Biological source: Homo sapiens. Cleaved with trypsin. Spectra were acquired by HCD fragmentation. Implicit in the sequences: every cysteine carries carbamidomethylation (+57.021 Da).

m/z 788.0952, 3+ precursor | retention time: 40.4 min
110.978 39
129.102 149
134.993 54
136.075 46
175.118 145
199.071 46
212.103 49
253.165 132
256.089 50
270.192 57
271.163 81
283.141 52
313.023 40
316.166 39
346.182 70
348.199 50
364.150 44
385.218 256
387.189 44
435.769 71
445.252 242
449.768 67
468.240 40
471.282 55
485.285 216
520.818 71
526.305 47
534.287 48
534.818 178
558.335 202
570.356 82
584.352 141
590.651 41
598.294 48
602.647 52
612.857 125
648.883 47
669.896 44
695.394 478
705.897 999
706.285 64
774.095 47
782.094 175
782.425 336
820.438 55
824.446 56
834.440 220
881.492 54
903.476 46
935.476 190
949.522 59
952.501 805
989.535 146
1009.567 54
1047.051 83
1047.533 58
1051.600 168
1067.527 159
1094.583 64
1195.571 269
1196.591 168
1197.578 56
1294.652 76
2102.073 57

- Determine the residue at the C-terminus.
  Arginine, i.e. R.

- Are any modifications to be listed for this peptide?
  Modifications to report: none.

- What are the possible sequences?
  {"LRDRIPFAVVGADQEHLVNGR": "99%"}

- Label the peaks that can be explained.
  y1: 175.118
b2-NH3: 253.165
b2: 270.192
b4++: 271.163
PFA internal: 316.166
y3: 346.182
y6++: 348.199
b3: 385.218
y4: 445.252
b7++: 449.768
y8-NH3++: 468.240
b8++: 485.285
b9-NH3++: 526.305
b9++: 534.818
y5: 558.335
b10++: 584.352
y11++: 598.294
b11++: 612.857
y6: 695.394
b13++: 705.897
prec-H2O+++: 782.094
prec-NH3+++: 782.425
y7: 824.446
b15++: 834.440
b7-NH3: 881.492
y8-NH3: 935.476
y8: 952.501
y18++: 989.535
y19++: 1047.051
b9-NH3: 1051.600
y9: 1067.527
b20++: 1094.583
y11: 1195.571
y12: 1294.652

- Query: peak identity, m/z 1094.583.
  The peak at m/z 1094.583 comes from b20++, that is, the first 20 residues (LRDRIPFAVVGADQEHLVNG), charge 2+.

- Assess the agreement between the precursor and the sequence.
  Using the theoretical m/z of 788.0961, one obtains an error of -1.2 ppm.

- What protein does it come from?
  Septin-12 (SEPTIN12, Q8IYM1), residues 241 to 261.

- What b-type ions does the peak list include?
  b2, b3, b4, b7, b8, b9, b10, b11, b13, b15 and b20.